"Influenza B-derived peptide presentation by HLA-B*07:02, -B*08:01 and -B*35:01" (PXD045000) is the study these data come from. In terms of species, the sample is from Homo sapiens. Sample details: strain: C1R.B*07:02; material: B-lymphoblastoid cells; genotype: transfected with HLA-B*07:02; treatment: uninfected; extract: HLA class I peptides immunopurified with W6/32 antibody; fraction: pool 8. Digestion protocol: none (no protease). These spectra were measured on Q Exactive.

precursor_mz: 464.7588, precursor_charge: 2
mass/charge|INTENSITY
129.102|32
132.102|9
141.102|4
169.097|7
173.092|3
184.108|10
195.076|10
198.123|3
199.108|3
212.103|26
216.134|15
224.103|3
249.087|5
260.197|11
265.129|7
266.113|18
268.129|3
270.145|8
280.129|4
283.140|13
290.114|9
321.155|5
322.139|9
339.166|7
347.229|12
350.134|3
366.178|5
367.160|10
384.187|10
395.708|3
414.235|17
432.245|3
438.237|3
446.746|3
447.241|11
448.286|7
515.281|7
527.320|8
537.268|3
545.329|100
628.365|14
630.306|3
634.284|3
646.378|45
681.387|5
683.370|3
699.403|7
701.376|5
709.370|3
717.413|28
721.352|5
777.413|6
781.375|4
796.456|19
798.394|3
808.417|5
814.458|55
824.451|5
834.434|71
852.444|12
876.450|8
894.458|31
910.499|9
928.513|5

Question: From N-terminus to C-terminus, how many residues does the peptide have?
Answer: Length: 9 residues.

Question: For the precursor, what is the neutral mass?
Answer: The neutral mass is 927.503 Da, from (m/z − 1.00728) × 2.

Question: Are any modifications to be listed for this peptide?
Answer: Nope.

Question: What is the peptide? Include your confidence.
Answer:
1) NPATPTSKL [almost certain]

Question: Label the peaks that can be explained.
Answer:
  132.102 y1
  141.102 int. PA-CO
  169.097 int. PA
  173.092 int. AT
  184.108 a2
  195.076 b2-NH3
  198.123 int. SK-H2O
  199.108 int. TP
  212.103 b2
  216.134 int. SK
  260.197 y2
  265.129 b3-H2O
  266.113 b3-NH3
  270.145 int. PAT
  283.140 b3
  347.229 y3
  366.178 b4-H2O
  367.160 b4-NH3
  384.187 b4
  414.235 int. PTSK
  527.320 y5-H2O
  545.329 y5
  628.365 y6-H2O
  646.378 y6
  699.403 y7-H2O
  717.413 y7
  796.456 y8-H2O
  928.513 prec

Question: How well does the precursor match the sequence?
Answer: The expected m/z is 464.7585, making the error +0.5 ppm.

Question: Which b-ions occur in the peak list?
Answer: b2, b3 and b4.

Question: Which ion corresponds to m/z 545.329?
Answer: The signal at m/z 545.329 corresponds to y5, namely the last 5 residues (PTSKL), charge 1+.

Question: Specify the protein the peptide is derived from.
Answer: UPF0711 protein C18orf21 (C18orf21, Q32NC0), residues 127 to 135.